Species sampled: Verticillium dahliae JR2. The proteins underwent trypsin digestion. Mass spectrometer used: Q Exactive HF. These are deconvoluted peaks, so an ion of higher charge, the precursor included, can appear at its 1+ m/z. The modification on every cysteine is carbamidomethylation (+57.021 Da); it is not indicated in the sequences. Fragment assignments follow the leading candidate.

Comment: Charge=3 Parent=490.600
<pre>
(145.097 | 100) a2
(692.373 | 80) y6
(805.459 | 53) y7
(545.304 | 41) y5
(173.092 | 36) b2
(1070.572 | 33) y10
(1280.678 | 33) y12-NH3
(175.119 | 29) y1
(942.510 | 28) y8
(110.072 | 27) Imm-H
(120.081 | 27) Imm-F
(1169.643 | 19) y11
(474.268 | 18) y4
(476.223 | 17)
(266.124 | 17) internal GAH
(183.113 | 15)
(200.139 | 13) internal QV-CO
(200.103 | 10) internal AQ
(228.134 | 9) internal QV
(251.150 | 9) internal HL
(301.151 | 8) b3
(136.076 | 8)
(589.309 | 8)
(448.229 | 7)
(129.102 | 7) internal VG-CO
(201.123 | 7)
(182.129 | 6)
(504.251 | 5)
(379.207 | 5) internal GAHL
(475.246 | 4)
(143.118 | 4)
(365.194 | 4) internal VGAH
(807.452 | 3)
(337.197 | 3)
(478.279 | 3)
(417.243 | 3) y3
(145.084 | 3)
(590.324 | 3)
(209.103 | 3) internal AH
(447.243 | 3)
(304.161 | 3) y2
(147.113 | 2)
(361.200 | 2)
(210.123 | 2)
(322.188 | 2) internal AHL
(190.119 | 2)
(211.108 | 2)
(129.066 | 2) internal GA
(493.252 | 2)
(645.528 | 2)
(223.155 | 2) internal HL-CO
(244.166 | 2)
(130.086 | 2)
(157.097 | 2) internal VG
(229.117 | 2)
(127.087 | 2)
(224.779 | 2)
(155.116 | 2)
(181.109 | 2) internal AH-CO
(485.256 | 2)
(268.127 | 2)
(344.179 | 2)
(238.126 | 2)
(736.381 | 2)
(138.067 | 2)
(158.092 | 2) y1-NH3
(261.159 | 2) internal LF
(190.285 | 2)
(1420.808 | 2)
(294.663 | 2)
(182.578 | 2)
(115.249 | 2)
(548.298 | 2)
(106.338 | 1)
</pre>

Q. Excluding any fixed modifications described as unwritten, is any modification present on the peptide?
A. No, none to report.

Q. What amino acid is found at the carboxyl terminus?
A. That is arginine (R).

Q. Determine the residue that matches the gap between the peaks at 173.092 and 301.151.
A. The peaks are 128.059 apart, matching glutamine (Q) with residue mass 128.059.

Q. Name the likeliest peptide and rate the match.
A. TAQVGAHLFAGLER [99%]

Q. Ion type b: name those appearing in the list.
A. b2 and b3.

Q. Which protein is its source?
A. 4-aminobutyrate aminotransferase (BJF96_g4527, A0AA44WIH1), residues 413 to 426 (other genes whose proteins hold it: 1).

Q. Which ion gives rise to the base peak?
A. The annotation at m/z 145.097 is a2, which stands for the first 2 residues (TA), charge 1+, minus CO.